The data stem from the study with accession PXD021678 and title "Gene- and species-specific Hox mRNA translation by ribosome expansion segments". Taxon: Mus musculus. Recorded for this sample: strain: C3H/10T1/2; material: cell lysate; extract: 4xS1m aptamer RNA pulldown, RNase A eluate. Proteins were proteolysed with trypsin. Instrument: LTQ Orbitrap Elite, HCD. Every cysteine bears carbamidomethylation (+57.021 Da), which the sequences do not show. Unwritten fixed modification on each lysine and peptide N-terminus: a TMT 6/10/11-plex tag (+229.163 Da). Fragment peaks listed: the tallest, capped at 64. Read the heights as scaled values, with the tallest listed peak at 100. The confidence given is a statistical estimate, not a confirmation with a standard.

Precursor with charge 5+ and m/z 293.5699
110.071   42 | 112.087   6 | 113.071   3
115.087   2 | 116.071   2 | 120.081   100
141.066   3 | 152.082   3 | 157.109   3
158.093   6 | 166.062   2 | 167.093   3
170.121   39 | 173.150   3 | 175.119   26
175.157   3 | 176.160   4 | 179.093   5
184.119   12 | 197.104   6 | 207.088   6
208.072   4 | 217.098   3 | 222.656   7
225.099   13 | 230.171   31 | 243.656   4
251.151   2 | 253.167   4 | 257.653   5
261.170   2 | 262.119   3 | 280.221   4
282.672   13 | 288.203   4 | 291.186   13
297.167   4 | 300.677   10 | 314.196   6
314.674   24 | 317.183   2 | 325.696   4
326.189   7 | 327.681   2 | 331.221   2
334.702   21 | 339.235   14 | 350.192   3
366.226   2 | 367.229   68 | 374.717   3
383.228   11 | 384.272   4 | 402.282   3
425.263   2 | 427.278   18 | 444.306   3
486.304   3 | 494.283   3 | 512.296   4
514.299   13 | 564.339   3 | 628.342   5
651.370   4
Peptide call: HFNAPSHIRR 99%
Mods: only the fixed ones
Elemental formula: C62[13C]4H103N22[15N]O15
Calculated mass: 1462.8109 Da
Mass error: +1.5 ppm
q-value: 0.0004
Stretches of unproven order: none
Peak labels: 110.07 (H immonium), 112.09 (R-NH3 immonium), 120.08 (F immonium), 157.11 (y1-H2O), 158.09 (y1-NH3), 175.12 (y1), 184.12 (b1++), 197.10 (internal-SH-CO), 207.09 (internal-SH-H2O), 222.66 (y3++), 225.10 (internal-SH), 230.17 (whole tag), 251.15 (internal-HI), 257.65 (b2++), 262.12 (internal-FN), 282.67 (y4-NH3++), 291.19 (y4++), 314.20 (y2-NH3), 314.67 (b3++), 325.70 (y5-H2O++), 326.19 (y5-NH3++), 331.22 (y2), 334.70 (y5++), 339.24 (a1), 350.19 (b4++), 367.23 (b1), 374.72 (y6-NH3++), 383.23 (y6++), 427.28 (y3-NH3), 444.31 (y3), 486.30 (a2), 494.28 (internal-SHIR), 514.30 (b2), 564.34 (y4-NH3), 628.34 (b3), 651.37 (y5-NH3)